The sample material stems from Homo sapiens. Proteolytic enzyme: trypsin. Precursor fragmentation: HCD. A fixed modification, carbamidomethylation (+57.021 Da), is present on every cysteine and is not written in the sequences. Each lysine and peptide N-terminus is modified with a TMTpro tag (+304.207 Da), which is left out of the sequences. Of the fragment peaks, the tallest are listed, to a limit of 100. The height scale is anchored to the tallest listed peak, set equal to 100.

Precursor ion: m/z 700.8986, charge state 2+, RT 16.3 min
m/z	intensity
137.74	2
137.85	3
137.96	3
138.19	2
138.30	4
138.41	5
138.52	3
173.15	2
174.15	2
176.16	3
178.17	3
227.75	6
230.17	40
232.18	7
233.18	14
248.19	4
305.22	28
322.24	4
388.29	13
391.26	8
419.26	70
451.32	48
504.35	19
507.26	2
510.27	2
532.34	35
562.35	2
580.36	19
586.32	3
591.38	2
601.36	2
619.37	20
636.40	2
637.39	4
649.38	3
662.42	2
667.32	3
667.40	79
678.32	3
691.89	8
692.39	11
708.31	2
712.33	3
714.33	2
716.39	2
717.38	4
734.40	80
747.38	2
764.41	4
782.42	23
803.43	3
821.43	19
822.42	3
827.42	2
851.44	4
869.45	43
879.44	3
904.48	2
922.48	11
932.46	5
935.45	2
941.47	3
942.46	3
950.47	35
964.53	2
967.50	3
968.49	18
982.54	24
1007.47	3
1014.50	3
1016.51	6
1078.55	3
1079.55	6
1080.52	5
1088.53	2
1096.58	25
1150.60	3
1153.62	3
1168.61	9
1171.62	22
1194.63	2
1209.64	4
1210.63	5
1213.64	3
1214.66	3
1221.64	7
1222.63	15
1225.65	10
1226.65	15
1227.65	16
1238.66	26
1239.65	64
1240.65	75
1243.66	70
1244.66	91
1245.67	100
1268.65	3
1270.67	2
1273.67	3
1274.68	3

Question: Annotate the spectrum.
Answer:
mz,ion
451.32,y1+
580.36,y2+
667.40,y3+
782.42,y4+
869.45,y5+
982.54,y6+
419.26,b1+
532.34,b2+
619.37,b3+
734.40,b4+
821.43,b5+
950.47,b6+
562.35,y2-H2O+
649.38,y3-H2O+
764.41,y4-H2O+
851.44,y5-H2O+
964.53,y6-H2O+
601.36,b3-H2O+
716.39,b4-H2O+
717.38,b4-NH3+
803.43,b5-H2O+
932.46,b6-H2O+
391.26,a1+
504.35,a2+
591.38,a3+
922.48,a6+
691.89,precursor-H2O++
692.39,precursor-NH3++
305.22,whole tag

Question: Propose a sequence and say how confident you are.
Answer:
* NLSDSEK: 99%

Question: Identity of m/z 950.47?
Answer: m/z 950.47 is due to b6+, that is, the first 6 residues (NLSDSE), charge 1+.

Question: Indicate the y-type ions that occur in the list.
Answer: y1, y2, y3, y4, y5 and y6.

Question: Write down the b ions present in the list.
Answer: b1, b2, b3, b4, b5 and b6.

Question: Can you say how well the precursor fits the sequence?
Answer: The mass error is +1.6 ppm, as the calculated m/z is 700.8975.